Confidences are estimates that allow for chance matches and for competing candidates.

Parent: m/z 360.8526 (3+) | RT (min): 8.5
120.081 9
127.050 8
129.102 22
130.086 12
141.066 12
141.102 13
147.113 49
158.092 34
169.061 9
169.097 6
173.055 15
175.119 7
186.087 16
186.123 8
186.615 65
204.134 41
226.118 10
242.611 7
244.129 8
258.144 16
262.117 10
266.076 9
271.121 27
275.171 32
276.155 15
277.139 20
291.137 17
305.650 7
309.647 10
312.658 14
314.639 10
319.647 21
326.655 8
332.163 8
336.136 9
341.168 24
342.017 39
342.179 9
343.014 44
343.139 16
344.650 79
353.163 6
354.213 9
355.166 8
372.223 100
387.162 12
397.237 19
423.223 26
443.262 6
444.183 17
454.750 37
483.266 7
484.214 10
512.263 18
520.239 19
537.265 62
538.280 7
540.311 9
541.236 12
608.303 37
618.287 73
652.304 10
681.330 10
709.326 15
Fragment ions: 147.113: y1, 204.134: y2, 275.171: y3, 372.223: y4, 186.615: y4(2+), 443.262: y5, 540.311: y6, 397.237: y8(2+), 454.750: y9(2+), 512.263: y10(2+), 173.055: b2, 444.183: b4, 541.236: b5, 271.121: b5(2+), 319.647: b6(2+), 709.326: b7, 355.166: b7(2+), 129.102: y1-18, 130.086: y1-17, 186.123: y2-18, 258.144: y3-17, 354.213: y4-18, 262.117: b5-18(2+), 681.330: a7, 141.102: internal PA-28, 169.097: internal PA, 226.118: internal PAG, 387.162: internal N(deam)DR, 484.214: internal N(deam)DRP
Top hit: GN(deam)DRPPAPAGK (0.99)
Chemical formula: C45H73N15O16; Calculated mass: 1079.5360 Da; Share of listed intensity explained: 48%; Bond coverage: 10 of 10; From protein: Protein-methionine-sulfoxide reductase catalytic subunit MsrP (msrP, Q8XB74); Residues: 52-62; Protein's organism: Escherichia coli; Measured neutral mass: 1079.536 Da; Stretches of unproven order: none

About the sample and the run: Sample from Escherichia coli. Digested with trypsin. Instrument: Orbitrap Astral.